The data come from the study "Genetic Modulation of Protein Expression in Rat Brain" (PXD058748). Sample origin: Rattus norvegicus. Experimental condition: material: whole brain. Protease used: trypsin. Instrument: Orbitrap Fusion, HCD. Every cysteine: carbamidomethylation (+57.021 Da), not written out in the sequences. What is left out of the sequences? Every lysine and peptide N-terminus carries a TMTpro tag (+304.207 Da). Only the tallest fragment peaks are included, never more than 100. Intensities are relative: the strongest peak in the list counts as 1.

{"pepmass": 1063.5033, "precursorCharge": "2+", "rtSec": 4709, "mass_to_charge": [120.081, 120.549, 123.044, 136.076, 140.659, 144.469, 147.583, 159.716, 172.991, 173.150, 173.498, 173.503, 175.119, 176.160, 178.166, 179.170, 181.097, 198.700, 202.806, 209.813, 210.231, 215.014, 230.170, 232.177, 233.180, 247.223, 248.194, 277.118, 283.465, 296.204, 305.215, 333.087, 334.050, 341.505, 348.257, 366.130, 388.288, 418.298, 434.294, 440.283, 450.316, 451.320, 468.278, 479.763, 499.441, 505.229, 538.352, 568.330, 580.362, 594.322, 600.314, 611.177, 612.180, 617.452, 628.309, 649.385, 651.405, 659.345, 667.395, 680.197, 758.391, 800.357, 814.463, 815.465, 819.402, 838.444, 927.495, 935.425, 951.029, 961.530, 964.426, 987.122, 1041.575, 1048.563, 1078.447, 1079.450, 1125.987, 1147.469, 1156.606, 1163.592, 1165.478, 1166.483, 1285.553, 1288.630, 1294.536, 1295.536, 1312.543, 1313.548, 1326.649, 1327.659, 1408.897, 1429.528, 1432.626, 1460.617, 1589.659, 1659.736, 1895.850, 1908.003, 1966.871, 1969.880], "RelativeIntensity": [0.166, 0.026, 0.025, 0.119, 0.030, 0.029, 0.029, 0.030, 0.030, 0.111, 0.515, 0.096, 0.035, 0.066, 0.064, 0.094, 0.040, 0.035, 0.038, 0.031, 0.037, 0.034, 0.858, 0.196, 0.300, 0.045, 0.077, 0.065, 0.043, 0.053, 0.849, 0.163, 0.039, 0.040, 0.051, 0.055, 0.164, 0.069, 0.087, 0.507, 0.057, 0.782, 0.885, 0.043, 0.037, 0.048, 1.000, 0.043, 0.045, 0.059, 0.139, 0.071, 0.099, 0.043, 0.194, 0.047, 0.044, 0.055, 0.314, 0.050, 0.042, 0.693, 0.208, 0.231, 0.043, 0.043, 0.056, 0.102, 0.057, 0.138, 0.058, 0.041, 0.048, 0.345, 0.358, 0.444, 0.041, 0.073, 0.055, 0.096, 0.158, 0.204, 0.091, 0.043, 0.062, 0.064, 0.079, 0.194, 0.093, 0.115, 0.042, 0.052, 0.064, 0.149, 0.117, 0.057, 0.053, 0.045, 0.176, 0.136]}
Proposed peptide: YCGDYDSFFESK [0.99]
Mods: only the fixed ones
Elemental formula: C84[13C]14H138N16[15N]4O30S
Cleavages seen: 10 of 11
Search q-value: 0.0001
Taxon: Rattus norvegicus
Precursor neutral mass: 2124.992 Da
Fragment ions: 451.320 is y1; 538.352 is y2; 667.395 is y3; 814.463 is y4; 961.530 is y5; 1048.563 is y6; 1163.592 is y7; 1326.649 is y8; 468.278 is b1; 628.309 is b2; 800.357 is b4; 1078.447 is b6; 1165.478 is b7; 1312.543 is b8; 434.294 is y1-NH3; 649.385 is y3-H2O; 1147.469 is b7-H2O; 1294.536 is b8-H2O; 440.283 is a1; 600.314 is a2; 277.118 is int FE; 333.087 is int CGD; 366.130 is int YDS; 120.081 is immonium F; 136.076 is immonium Y; 305.215 is cleaved tag; 1079.450 is b6 isotope; 1166.483 is b7 isotope; 1295.536 is b8-H2O isotope; 1327.659 is y8 isotope